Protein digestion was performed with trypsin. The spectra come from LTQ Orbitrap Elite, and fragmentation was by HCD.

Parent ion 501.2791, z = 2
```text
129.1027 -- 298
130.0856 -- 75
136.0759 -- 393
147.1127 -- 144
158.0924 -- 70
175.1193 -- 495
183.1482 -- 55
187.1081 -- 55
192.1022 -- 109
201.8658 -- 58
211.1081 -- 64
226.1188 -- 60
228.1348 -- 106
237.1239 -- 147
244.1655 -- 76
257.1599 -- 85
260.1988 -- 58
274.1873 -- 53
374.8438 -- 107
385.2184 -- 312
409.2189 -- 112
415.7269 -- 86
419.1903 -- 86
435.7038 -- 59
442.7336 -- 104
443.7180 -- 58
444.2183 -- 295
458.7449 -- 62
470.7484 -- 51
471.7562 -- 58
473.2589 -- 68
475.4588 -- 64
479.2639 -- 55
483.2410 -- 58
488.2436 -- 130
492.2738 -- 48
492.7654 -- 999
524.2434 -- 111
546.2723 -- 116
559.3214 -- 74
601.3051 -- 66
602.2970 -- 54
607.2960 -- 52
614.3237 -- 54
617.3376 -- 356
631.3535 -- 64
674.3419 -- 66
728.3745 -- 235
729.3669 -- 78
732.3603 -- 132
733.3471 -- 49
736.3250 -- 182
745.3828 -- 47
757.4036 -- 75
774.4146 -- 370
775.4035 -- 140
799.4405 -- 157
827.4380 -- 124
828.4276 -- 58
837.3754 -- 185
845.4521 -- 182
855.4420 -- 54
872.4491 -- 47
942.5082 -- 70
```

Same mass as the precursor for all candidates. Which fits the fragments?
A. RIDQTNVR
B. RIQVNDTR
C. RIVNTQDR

Choice A, RIDQTNVR. Ion matches (b and y): 9 for A, 4 for B and 4 for C.

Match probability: 99%
Matched peaks: y1-NH3 158.0924 | y1 175.1193 | y2-NH3 257.1599 | y2 274.1873 | b3 385.2184 | p-H2O++ 492.2738 | p-NH3++ 492.7654 | b5 614.3237 | y5 617.3376 | b6 728.3745 | y6 732.3603 | a7 799.4405 | b7 827.4380 | y7-NH3 828.4276 | y7 845.4521